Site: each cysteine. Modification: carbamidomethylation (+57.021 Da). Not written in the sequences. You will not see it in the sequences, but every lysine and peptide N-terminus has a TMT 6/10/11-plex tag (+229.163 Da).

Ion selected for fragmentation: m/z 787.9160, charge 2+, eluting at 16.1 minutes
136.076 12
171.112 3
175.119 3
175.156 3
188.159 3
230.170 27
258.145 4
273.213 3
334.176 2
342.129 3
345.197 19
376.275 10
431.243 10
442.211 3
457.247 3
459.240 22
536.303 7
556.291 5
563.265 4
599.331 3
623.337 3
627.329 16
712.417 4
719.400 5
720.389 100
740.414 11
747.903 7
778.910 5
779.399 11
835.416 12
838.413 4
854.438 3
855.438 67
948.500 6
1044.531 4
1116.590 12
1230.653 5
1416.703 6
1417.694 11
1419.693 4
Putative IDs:
* DNPALDPSCK [very high]
Modifications: only the fixed ones; Matched intensity: 80%; Cleavages seen: 9 of 9; Protein: HECT domain E3 ubiquitin protein ligase 3 (HECTD3, A0A8V1AC51); Precursor neutral mass: 1573.817 Da
Matched peaks:
136.076 12 ?
171.112 3 ?
175.119 3 ?
175.156 3 ?
188.159 3 ?
230.170 27 tag ion
258.145 4 ?
273.213 3 ?
334.176 2 ?
342.129 3 ?
345.197 19 b1
376.275 10 y1
431.243 10 a2
442.211 3 b2-NH3
457.247 3 ?
459.240 22 b2
536.303 7 y2
556.291 5 b3
563.265 4 ?
599.331 3 a4
623.337 3 y3
627.329 16 b4
712.417 4 a5
719.400 5 ?
720.389 100 y4
740.414 11 b5
747.903 7 ?
778.910 5 precursor-H2O++
779.399 11 precursor-NH3++
835.416 12 y5
838.413 4 b6-NH3
854.438 3 ?
855.438 67 b6
948.500 6 y6
1044.531 4 ?
1116.590 12 y8
1230.653 5 ?
1416.703 6 ?
1417.694 11 ?
1419.693 4 ?

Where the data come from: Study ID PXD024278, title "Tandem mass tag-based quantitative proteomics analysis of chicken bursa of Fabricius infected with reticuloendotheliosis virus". The analysed material came from Gallus gallus. The study examines how reticuloendotheliosis virus infection changes the proteome of the chicken bursa of Fabricius over time. Uninfected control chickens were compared with chickens 7, 14, 21 and 28 days after intraperitoneal infection, three chickens per group, using TMT labelling with all groups pooled in each multiplexed set. Proteolysis: trypsin. Peptides were fragmented with HCD and the spectra were recorded on Q Exactive Plus.